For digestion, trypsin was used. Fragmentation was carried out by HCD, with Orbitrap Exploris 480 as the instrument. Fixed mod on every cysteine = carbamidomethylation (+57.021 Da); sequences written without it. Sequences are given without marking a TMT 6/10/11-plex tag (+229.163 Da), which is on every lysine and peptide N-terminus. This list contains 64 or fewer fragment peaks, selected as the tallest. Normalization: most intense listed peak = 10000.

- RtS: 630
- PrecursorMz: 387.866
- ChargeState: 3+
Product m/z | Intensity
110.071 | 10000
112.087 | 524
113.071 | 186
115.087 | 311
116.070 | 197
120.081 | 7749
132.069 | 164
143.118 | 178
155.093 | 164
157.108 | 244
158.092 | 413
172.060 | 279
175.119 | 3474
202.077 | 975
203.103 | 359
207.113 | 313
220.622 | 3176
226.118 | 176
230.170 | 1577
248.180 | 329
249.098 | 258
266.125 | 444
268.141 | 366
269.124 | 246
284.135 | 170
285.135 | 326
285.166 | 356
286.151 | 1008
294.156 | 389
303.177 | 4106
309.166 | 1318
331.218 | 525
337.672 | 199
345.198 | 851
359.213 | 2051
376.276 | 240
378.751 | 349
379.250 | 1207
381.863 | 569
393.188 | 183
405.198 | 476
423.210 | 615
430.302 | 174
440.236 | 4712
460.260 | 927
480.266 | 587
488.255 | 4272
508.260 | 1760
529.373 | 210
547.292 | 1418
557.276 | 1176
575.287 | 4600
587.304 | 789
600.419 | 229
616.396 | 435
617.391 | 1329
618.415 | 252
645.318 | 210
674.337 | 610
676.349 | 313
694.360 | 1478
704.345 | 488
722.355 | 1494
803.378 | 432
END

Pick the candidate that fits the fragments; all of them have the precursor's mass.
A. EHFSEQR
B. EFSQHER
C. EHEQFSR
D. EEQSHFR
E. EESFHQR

Candidate E. How many b and y ions does each candidate match? 4 for A, 3 for B, 3 for C, 6 for D and 13 for E.

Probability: 0.99
Ions assigned:
mz,ion
110.07,H immonium
112.09,R-NH3 immonium
120.08,F immonium
157.11,y1-H2O+
158.09,y1-NH3+
175.12,y1+
220.62,y3++
230.17,intact tag
266.13,internal HQ
285.14,internal FH
285.17,y2-H2O+
286.15,y2-NH3+
294.16,y4++
303.18,y2+
331.22,a1+
337.67,y5++
359.21,b1+
381.86,p-H2O+++
393.19,y6-H2O++
423.21,y3-NH3+
440.24,y3+
460.26,a2+
488.26,b2+
547.29,a3+
557.28,b3-H2O+
575.29,b3+
587.30,y4+
674.34,y5+
694.36,a4+
704.35,b4-H2O+
722.36,b4+
803.38,y6+